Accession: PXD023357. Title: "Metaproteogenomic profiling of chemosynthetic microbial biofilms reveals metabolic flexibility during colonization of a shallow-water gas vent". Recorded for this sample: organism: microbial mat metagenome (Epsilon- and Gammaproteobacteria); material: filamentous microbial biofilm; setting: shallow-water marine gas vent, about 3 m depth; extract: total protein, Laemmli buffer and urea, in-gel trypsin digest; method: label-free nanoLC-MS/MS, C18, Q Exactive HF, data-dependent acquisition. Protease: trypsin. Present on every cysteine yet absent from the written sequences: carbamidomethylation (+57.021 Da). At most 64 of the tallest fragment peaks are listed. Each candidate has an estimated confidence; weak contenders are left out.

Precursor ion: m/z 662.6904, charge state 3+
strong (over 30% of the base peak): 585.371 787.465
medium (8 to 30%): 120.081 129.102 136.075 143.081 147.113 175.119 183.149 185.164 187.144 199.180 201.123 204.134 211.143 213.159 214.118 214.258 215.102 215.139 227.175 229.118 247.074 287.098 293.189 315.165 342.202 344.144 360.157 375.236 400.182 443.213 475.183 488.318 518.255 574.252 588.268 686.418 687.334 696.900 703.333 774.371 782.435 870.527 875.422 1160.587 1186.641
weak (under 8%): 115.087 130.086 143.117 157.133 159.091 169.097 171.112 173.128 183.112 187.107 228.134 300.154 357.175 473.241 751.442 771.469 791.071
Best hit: VDIDMIIGNDITTPISIR - 99%
Explained intensity: 44%
Cleavages seen: 11 of 17
Precursor neutral mass: 1985.049 Da
Residues the ladder does not order: V1-D2, I3-D4, G8-I11, S16-I17
Peak annotations:
175.119,y1
375.236,y3
488.318,y4
585.371,y5
293.189,y5^2
686.418,y6
787.465,y7
1186.641,y11
215.102,b2
443.213,b4
574.252,b5
687.334,b6
187.107,a2
287.098,int(GND)
300.154,int(TTP)
344.144,int(DID)
360.157,int(IDM)
400.182,int(IGND)
473.241,int(IDMI)
475.183,int(DIDM)